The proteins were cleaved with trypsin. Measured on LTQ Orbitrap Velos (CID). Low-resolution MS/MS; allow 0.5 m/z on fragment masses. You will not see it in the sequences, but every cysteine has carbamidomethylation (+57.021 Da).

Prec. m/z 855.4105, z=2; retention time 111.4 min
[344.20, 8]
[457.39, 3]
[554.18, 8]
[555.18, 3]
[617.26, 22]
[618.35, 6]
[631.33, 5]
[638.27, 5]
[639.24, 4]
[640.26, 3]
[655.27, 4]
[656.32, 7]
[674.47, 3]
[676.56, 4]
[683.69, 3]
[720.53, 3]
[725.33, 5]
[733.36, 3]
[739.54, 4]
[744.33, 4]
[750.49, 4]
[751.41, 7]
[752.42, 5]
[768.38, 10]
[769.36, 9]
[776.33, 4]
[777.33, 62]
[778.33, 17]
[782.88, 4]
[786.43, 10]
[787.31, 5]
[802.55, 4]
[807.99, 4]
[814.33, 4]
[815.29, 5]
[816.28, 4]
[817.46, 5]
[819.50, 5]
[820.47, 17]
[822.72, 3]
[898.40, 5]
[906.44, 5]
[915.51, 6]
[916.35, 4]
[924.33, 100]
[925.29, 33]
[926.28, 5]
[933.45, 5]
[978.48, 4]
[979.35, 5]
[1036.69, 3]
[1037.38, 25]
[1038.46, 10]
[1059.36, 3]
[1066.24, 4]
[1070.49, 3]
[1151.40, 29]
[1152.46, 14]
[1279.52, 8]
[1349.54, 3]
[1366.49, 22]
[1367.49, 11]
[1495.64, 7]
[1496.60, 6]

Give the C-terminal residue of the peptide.
Residue: arginine (R).

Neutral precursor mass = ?
First m/z − 1.00728, then × 2: 1708.806 Da.

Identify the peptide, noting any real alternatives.
* TLESQNLFCCLYR(+6) (prob. 99%)

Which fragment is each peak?
m/z 344.20: y2 or b3
m/z 457.39: y3
m/z 617.26: y4
m/z 618.35: y4 isotope
m/z 655.27: b6-H2O
m/z 656.32: b6-NH3
m/z 768.38: b7-H2O
m/z 777.33: y5
m/z 778.33: y5 isotope
m/z 786.43: b7
m/z 787.31: b7 isotope
m/z 915.51: b8-H2O
m/z 924.33: y6
m/z 925.29: y6 isotope
m/z 933.45: b8
m/z 1037.38: y7
m/z 1038.46: y7 isotope
m/z 1151.40: y8
m/z 1152.46: y8 isotope
m/z 1279.52: y9
m/z 1366.49: y10 or b11
m/z 1495.64: y11
m/z 1496.60: y11 isotope

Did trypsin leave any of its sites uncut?
No, none.

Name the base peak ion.
Identity of m/z 924.33: y6 - the last 6 residues (FCCLYR), charge 1+.

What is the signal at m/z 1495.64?
The peak at m/z 1495.64 belongs to y11, i.e. the last 11 residues (ESQNLFCCLYR), charge 1+.